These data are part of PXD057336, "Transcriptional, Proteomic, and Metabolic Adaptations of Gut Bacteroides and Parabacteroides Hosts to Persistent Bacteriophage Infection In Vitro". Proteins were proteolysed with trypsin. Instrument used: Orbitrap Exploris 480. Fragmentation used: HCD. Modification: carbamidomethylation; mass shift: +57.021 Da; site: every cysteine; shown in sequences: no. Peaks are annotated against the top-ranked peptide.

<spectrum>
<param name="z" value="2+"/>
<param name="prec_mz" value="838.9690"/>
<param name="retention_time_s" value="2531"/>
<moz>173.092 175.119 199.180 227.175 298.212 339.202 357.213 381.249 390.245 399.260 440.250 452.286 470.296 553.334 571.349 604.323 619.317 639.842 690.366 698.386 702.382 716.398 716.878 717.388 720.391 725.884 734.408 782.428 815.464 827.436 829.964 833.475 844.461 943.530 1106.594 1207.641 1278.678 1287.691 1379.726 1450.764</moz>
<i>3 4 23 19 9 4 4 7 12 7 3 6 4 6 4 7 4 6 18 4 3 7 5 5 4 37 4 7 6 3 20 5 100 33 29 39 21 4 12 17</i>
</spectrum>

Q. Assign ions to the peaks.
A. 173.09 -> AT internal, 175.12 -> y(1), 199.18 -> a(2), 227.18 -> b(2), 298.21 -> b(3), 357.21 -> IATA internal, 381.25 -> b(4)-H2O, 390.25 -> y(3), 399.26 -> b(4), 452.29 -> b(5)-H2O, 470.30 -> b(5), 553.33 -> b(6)-H2O, 571.35 -> b(6), 604.32 -> y(10)^2, 619.32 -> y(5), 639.84 -> y(11)^2, 690.37 -> y(12)^2, 716.40 -> b(7)-H2O, 716.88 -> y(13)-H2O^2, 725.88 -> y(13)^2, 734.41 -> b(7), 782.43 -> y(14)^2, 815.46 -> b(8)-H2O, 827.44 -> y(7)-NH3, 829.96 -> parent-H2O^2, 833.48 -> b(8), 844.46 -> y(7), 943.53 -> y(8), 1106.59 -> y(9), 1207.64 -> y(10), 1278.68 -> y(11), 1287.69 -> b(12), 1379.73 -> y(12), 1450.76 -> y(13)

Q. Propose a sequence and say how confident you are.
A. LIATATYVPKNDKSR
Conf.: very high, 99%